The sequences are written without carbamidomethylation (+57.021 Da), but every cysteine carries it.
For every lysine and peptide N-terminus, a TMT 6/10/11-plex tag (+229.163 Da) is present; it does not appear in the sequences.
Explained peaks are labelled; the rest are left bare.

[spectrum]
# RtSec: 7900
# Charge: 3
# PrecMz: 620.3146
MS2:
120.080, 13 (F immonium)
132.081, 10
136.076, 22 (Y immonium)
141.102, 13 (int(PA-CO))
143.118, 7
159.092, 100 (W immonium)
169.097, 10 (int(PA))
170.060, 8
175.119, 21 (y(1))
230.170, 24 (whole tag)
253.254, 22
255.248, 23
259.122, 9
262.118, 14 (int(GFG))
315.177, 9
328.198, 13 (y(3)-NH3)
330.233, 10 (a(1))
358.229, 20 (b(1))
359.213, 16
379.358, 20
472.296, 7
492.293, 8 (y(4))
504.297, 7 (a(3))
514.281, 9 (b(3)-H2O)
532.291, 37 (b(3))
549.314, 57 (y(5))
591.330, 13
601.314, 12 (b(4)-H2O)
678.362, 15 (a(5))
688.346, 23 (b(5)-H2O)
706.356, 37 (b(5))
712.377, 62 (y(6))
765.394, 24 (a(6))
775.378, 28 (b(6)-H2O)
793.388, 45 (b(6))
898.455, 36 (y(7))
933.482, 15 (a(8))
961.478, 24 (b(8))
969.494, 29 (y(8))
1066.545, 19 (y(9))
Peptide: QSSSSSPAWYGFGLR
Probability correct: 99%
Runners-up: none found
PTMs: only the fixed ones
Chemical formula: C81[13C]4H124N21[15N]O25
Monoisotopic mass: 1857.9213 Da
Matched intensity: 84%
Bond coverage: 10 of 14
From protein: Vitellogenin (MGAL_10B083961, A0A8B6F3S5)
Organism: Mytilus galloprovincialis
Order not fixed by the main ion series: F12-L14

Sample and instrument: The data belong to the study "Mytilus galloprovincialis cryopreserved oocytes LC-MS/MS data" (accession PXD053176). This one is from Mytilus galloprovincialis. Recorded for this sample: material: oocytes; multiplexed conditions: seawater control, DMSO 1.5 M, ethylene glycol 1.5 M, each cryoprotectant with flash freezing or monitored slow freezing; fraction: 7. The proteins underwent trypsin digestion. The measurements were made on LTQ Orbitrap Elite.